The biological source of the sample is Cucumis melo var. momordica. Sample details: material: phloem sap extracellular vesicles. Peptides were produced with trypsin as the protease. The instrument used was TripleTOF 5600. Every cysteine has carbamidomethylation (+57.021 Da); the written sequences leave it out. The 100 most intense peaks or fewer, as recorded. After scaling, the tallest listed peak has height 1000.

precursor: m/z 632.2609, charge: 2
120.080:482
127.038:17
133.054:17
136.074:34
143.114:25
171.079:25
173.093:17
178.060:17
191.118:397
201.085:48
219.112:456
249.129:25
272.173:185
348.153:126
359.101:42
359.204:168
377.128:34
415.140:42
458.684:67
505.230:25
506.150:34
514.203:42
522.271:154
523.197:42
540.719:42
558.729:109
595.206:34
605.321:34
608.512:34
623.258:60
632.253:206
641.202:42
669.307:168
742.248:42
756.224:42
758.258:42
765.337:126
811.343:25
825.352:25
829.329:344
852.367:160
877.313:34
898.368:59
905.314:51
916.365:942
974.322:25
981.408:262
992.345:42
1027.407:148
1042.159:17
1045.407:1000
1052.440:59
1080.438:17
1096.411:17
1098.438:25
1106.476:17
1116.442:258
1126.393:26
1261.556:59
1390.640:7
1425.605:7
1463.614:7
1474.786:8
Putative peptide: FAESCM[Oxidation]YSPR
Est. probability: 0.99
Chemical formula: C53H78N14O18S2; Precursor error: +1.0 ppm; Matched intensity: 85%; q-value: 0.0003; Protein: Malic enzyme (E6C27_scaffold82G003800, A0A5A7VH34); Location: 576-585
Fragment annotation: 1045.407 is y8; 916.365 is y7; 120.080 is immonium F; 219.112 is b2; 191.118 is a2; 829.329 is y6; 981.408 is y8-CH4SO; 1116.442 is y9; 272.173 is y2; 359.204 is y3; 669.307 is y5; 852.367 is y7-CH4SO; 522.271 is y4; 1027.407 is y8-H2O; 348.153 is b3; 765.337 is y6-CH4SO; 558.729 is y9²⁺; 458.684 is y7²⁺; 623.258 is precursor-H2O²⁺; 1052.440 is y9-CH4SO; 905.314 is b7; 201.085 is int AE; 514.203 is y8-H2O²⁺; 523.197 is y8²⁺; 742.248 is b6; 992.345 is b8; 136.074 is immonium Y; 595.206 is b5; 505.230 is y4-NH3; 974.322 is b8-H2O; 1098.438 is y9-H2O; 173.093 is int AE-CO